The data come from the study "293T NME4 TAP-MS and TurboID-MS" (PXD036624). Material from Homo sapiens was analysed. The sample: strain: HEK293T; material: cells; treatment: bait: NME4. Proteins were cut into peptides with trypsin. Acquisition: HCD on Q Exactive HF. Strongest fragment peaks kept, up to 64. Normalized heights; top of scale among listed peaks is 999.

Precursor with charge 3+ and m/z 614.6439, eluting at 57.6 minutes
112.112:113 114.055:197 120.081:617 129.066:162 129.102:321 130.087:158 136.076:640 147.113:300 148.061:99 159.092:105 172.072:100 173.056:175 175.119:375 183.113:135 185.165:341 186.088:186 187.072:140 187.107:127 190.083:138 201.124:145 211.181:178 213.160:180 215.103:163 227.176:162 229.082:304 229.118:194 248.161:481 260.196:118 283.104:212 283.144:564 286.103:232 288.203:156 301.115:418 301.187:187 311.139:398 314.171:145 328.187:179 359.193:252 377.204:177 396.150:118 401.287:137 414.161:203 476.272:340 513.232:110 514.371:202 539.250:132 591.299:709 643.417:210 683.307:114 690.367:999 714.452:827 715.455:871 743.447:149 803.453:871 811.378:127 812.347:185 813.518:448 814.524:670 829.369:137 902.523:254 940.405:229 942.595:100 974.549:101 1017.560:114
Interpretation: FYLDSGEQVLVDVETK - 0.99
Modified residues: none
Calculated mass: 1840.9095 Da
Mass error: +0.2 ppm
Explained intensity: 53%
Backbone bonds with an ion: 12 of 15
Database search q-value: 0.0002
Protein match: Small ribosomal subunit protein mS25 (MRPS25, P82663)
Residues: 78-93
Measured neutral mass: 1840.910 Da
Fragment annotation:
Imm-F 120.081
y1-H2O+ 129.102
y1-NH3+ 130.087
Imm-Y 136.076
y1+ 147.113
internal-VL-CO 185.165
internal-GE 187.072
internal-VD-CO 187.107
internal-LD-CO 201.124
internal-VL 213.160
internal-VD 215.103
internal-LD 229.118
y2+ 248.161
a2+ 283.144
b2+ 311.139
internal-VDV 314.171
internal-LVD 328.187
y3-H2O+ 359.193
y3+ 377.204
y4+ 476.272
b4+ 539.250
y5+ 591.299
b6+ 683.307
y6+ 690.367
y7+ 803.453
b7+ 812.347
y8+ 902.523
b8+ 940.405